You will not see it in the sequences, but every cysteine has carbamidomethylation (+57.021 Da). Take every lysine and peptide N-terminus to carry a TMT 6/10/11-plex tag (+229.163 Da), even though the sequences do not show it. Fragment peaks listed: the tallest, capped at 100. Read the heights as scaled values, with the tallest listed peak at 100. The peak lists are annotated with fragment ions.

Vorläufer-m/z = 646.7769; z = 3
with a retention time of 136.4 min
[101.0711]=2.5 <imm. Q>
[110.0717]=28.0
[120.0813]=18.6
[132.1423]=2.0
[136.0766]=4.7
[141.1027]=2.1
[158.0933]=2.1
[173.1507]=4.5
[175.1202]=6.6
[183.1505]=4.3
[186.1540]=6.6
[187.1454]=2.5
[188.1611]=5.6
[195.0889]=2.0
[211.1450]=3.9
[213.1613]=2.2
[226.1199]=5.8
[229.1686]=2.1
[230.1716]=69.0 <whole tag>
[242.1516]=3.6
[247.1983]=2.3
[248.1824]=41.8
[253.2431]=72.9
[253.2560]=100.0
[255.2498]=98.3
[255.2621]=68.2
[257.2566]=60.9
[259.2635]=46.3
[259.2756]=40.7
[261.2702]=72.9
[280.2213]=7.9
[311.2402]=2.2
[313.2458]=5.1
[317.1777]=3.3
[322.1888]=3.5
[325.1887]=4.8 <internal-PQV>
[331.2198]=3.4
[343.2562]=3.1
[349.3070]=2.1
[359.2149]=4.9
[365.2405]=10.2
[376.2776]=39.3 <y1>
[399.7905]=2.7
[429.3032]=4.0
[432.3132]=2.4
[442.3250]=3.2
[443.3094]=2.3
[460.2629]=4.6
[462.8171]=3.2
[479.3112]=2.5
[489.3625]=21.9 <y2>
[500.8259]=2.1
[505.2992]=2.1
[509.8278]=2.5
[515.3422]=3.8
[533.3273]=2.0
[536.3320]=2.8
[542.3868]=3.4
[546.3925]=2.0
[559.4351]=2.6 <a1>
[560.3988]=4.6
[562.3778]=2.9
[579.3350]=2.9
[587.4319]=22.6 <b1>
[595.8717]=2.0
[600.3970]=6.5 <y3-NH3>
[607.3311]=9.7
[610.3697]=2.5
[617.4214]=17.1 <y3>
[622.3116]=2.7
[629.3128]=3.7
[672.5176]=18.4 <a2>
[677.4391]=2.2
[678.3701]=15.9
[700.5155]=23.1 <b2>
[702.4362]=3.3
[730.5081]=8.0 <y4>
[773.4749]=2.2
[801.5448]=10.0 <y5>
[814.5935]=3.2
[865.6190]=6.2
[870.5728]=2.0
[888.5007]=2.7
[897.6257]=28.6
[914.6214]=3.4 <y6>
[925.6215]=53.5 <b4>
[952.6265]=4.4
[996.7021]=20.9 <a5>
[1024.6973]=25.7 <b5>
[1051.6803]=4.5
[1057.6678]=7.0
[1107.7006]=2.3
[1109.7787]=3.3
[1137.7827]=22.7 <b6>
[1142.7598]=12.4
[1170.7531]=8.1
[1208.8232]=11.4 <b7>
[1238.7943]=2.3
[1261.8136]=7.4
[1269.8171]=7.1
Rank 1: KLPQVLAIQLK [0.99]
Molecular formula: C83[13C]12H167N18[15N]3O20; Precursor mass error: +4.1 ppm; Bonds covered: 9 of 10; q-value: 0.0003; From protein: Ubiquitin carboxyl-terminal hydrolase 9/24 (MGAL_10B029378, A0A8B6BZS0); Protein's organism: Mytilus galloprovincialis; Measured neutral mass: 1937.309 Da; Order taken from the database: P3-Q4

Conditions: organism=Mytilus galloprovincialis. Recorded for this sample: material: oocytes; multiplexed conditions: seawater control, DMSO 1.5 M, ethylene glycol 1.5 M, each cryoprotectant with flash freezing or monitored slow freezing; fraction: 8. Proteins were subjected to digestion with trypsin. Recorded on LTQ Orbitrap Elite.